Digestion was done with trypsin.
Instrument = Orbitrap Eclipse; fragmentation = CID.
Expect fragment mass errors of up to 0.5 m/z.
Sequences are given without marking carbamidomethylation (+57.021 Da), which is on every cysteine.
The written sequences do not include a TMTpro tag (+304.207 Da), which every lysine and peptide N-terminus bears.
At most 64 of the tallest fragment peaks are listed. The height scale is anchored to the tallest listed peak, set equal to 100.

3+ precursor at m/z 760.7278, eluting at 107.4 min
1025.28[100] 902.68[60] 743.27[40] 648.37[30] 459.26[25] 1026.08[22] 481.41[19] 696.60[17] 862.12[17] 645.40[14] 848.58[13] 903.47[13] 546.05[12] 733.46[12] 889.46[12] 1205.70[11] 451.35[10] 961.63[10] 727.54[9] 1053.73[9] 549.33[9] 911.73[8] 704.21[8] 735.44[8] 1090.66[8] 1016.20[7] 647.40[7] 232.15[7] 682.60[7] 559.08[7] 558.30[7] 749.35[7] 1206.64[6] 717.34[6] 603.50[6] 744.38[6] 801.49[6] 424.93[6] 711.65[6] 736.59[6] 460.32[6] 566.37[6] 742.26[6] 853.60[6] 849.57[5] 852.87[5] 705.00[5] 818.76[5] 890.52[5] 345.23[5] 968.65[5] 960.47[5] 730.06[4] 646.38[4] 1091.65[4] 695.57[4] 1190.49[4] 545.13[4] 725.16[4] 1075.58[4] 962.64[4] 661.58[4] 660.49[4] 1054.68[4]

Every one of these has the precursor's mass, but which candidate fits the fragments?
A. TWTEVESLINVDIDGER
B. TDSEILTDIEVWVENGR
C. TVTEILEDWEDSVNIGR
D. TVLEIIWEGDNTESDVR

Answer C: TVTEILEDWEDSVNIGR. Matching b and y ions: 3 for A, 1 for B, 14 for C and 0 for D.

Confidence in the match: confident
Explained peaks:
232.15: y(2)
345.23: y(3)
459.26: y(4)
460.32: y(4) iso1
481.41: b(6)^2
546.05: b(7)^2
558.30: y(5)
603.50: b(8)^2
645.40: y(6)
646.38: y(6) iso1
660.49: y(11)^2
696.60: b(9)^2
735.44: b(4)
848.58: b(5)
849.57: b(5) iso1
862.12: b(12)^2
889.46: y(8)
890.52: y(8) iso1
902.68: b(13)-H2O^2
911.73: b(13)^2
961.63: b(6)
962.64: b(6) iso1
968.65: b(14)^2
1025.28: b(15)^2
1053.73: b(16)^2
1075.58: y(9)
1090.66: b(7)
1091.65: b(7) iso1
1190.49: y(10)
1205.70: b(8)
1206.64: b(8) iso1